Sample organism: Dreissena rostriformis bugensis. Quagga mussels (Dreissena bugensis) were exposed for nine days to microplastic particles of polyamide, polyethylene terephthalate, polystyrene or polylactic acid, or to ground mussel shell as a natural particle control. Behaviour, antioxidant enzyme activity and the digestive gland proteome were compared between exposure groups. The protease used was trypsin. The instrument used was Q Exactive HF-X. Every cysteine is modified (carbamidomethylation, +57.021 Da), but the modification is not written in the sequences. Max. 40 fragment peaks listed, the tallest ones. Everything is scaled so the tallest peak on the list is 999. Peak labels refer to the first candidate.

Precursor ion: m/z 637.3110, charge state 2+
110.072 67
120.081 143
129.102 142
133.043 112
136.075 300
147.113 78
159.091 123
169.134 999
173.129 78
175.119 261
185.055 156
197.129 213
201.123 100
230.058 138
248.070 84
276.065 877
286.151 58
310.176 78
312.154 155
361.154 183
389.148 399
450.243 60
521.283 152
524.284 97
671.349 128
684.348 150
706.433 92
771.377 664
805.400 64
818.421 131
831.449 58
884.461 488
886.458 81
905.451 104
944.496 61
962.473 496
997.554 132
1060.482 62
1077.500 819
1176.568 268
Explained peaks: 175.119: y1, 524.284: y4, 671.349: y5, 818.421: y6, 905.451: y7, 962.473: y8, 1077.500: y9, 1176.568: y10, 197.129: b2, 312.154: b3, 1060.482: y9-NH3, 169.134: a2, 120.081: immonium F
Sequence: PVDGSFFTFTR, near certain, 99%
Calculated monoisotopic mass: 1272.6139 Da | Precursor error: -5.1 ppm | Cleavages seen: 8 of 10 | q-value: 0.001 | Protein: Omega-crystallin (DPMN_137936, A0A9D4G6D6) | Neutral mass: 1272.607 Da | Peptide ends: one end was not made by the enzyme